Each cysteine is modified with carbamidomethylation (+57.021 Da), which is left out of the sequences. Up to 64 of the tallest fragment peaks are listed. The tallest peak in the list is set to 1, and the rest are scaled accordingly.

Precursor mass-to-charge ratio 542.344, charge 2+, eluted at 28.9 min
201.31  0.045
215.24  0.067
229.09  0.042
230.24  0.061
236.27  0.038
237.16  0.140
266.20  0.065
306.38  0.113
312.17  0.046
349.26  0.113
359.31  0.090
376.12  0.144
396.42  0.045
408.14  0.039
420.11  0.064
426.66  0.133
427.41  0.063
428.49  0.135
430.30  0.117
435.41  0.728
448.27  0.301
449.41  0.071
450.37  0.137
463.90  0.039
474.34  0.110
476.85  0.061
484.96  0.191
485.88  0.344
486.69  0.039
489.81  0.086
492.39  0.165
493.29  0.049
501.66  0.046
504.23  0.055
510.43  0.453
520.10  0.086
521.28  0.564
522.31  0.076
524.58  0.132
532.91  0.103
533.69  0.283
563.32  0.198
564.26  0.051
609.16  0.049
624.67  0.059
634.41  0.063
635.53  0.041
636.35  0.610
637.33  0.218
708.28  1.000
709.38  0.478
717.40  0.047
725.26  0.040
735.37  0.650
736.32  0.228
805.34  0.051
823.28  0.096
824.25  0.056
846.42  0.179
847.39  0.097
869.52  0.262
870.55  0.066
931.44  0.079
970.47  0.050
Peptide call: ITK[Label:13C(6)]VDAPSLK[Label:13C(6)] (very strong)
Molecular formula: C36[13C]12H86N12O15
Bonds covered: 8 of 9
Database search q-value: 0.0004
Species: Mus musculus
Precursor neutral mass: 1082.673 Da
Order not fixed by the main ion series: P7-S8
Peak annotations: y2 (266.20), y4 (450.37), y5 (521.28), y6 (636.35), y7 (735.37), y8 (869.52), y8²⁺ (435.41), y9 (970.47), y9²⁺ (485.88), b2 (215.24), b3 (349.26), b4 (448.27), b5 (563.32), b6 (634.41), b9 (931.44), y5-NH3 (504.23), y7-H2O (717.40), y7-H2O²⁺ (359.31), b4-H2O (430.30), b4 iso1 (449.41), y5 iso1 (522.31), b5 iso1 (564.26), y6 iso1 (637.33), y7 iso1 (736.32), y8 iso1 (870.55)

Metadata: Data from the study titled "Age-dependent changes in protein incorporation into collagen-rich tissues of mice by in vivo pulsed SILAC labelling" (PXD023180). The biological material was derived from Mus musculus. Experimental condition: treatment: pulsed SILAC heavy lysine diet. The proteins underwent trypsin digestion. The spectra were recorded with CID fragmentation. Fragment masses are of low resolution, good to about 0.5 m/z.